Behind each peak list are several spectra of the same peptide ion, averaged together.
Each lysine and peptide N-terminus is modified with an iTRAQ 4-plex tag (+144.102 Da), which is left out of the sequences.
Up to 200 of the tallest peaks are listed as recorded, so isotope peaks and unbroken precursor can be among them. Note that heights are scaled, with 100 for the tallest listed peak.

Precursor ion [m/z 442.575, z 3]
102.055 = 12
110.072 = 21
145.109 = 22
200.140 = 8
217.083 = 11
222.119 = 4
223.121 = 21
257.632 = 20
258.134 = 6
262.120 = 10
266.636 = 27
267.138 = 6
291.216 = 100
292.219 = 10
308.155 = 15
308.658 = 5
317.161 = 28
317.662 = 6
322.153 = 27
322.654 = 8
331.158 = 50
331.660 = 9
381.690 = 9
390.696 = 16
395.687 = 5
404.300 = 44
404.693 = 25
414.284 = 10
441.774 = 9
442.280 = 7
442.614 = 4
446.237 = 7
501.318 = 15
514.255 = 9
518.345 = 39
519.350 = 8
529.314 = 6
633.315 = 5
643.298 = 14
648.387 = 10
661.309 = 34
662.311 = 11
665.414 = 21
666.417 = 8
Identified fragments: y1+ +K (291.216) | y2+ +I (404.300) | y3+ +N (518.345) | y4+ +F (665.414) | b2++ +YH (223.121) | b3++ +S (266.636) | b4+ +E (661.309) | b4++ (331.158) | b5++ +F (404.693) | y3-NH3+ (501.318) | y4-NH3+ (648.387) | b3-H2O+ (514.255) | b3-H2O++ (257.632) | b4-H2O+ (643.298) | b4-H2O++ (322.153) | b5-H2O++ (395.687) | a4+ (633.315) | int SE (217.083) | int FN (262.120) | imm E (102.055) | imm H (110.072) | whole tag (145.109) | b3-H2O++ iso1 (258.134) | b3++ iso1 (267.138) | y1+ iso1 (292.219) | b4-H2O++ iso1 (322.654) | b4++ iso1 (331.660) | y3+ iso1 (519.350) | b4+ iso1 (662.311) | y4+ iso1 (666.417)
Peptide: YHSEFNIK
How sure: firm
Also possible: none in contention
Mods: only the fixed ones; Molecular formula: C56[13C]6H92N14[15N]2O16; Cleavages seen: 6 of 7; Order not fixed by the main ion series: Y1-H2

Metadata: The sample was taken from Plasmodium falciparum. Fragmentation was carried out by HCD.